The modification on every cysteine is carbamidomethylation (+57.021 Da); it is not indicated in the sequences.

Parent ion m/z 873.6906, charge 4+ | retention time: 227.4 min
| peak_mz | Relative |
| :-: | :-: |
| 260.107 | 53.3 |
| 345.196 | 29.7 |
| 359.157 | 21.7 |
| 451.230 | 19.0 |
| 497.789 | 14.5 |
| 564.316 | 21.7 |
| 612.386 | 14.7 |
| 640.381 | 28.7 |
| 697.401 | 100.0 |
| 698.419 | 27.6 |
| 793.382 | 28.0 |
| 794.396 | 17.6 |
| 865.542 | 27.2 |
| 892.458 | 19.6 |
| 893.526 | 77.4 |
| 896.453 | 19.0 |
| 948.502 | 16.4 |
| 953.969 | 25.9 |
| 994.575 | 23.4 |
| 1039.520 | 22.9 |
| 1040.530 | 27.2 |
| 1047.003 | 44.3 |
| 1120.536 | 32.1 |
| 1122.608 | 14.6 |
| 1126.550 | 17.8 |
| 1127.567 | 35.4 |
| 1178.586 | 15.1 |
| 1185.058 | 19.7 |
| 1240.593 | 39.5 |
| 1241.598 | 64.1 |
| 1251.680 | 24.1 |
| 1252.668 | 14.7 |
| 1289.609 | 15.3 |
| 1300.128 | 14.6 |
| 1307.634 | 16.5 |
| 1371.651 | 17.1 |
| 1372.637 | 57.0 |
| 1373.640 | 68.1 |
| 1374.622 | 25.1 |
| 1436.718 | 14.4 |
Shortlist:
- LREQLGPVTQEFWDNLEKETEGLRQEMSK at M+1 (strong)
Modifications: none
Monoisotopic mass: 3489.7198 Da
Share of listed intensity explained: 48%
Backbone bonds with an ion: 13 of 28
Precursor neutral mass: 3490.733 Da (M+1 peak)
Residues the ladder does not order: R2-L5, P7-V8, N15-K18, T20-E21, G22-K29
Annotation:
  948.502 y8
  1178.586 y10
  1307.634 y11
  896.453 y15 2+
  953.969 y16 2+
  1047.003 y17 2+
  1120.536 y18 2+
  1185.058 y19 2+
  1126.550 y28 3+
  640.381 b5
  697.401 b6
  893.526 b8
  994.575 b9
  497.789 b9 2+
  1251.680 b11
  1289.609 y11-H2O
  1240.593 y20-NH3 2+
  612.386 a5
  359.157 internal TQE

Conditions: In terms of species, the sample is from Homo sapiens. Sample details: material: colon mucosa biopsy; clinical group: rheumatoid arthritis, gastrointestinal healthy; method: label-free LC-MS/MS, Q Exactive Plus, positive DDA. The proteins were cleaved with trypsin. These are HCD spectra.